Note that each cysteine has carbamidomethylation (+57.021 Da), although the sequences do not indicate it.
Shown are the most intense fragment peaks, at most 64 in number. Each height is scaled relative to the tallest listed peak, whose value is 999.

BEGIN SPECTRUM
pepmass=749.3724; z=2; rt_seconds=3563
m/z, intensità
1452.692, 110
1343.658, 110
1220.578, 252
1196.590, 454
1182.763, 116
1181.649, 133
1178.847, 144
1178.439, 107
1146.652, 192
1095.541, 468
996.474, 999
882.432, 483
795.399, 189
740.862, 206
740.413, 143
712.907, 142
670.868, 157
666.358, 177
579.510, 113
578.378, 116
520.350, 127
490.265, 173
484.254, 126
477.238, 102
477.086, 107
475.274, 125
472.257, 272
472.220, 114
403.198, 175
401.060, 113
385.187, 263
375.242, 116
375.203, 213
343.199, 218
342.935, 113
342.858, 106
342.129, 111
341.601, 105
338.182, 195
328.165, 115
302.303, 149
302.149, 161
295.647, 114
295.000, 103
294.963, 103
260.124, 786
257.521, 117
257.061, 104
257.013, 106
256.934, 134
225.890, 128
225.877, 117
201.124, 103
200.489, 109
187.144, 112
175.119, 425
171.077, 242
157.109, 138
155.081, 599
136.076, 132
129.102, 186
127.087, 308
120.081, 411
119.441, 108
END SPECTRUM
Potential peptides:
  GPFTVNSEQTVYR: 0.99
Molecular formula: C66H100N18O22
Calculated monoisotopic mass: 1496.7260 Da
Explained intensity: 50%
Backbone bonds with an ion: 9 of 12
From protein: DNA replication licensing factor MCM2 (A0A0F7SZ24)
Residues: 408-420
Labelled peaks: {"175.119": "y_1", "338.182": "y_2", "666.358": "y_5", "795.399": "y_6", "882.432": "y_7", "996.474": "y_8", "1095.541": "y_9", "1196.590": "y_10", "1343.658": "y_11", "155.081": "b_2", "302.149": "b_3", "403.198": "b_4", "157.109": "y_1-H2O", "385.187": "b_4-H2O", "484.254": "b_5-H2O", "127.087": "a_2", "375.203": "a_4", "740.862": "precursor-NH3 2+", "201.124": "internal-TV", "120.081": "imm F", "136.076": "imm Y"}

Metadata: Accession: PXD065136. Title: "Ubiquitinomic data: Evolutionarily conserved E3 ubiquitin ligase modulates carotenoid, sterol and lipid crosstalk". Sampled organism(s): Phaffia rhodozyma. Conditions of this sample: strain: CBS 6938; material: cells; time: 12 h culture; extract: K-ε-GG ubiquitin remnant peptide enrichment. Proteins were digested with trypsin. The spectra come from Q Exactive HF-X, and fragmentation was by HCD.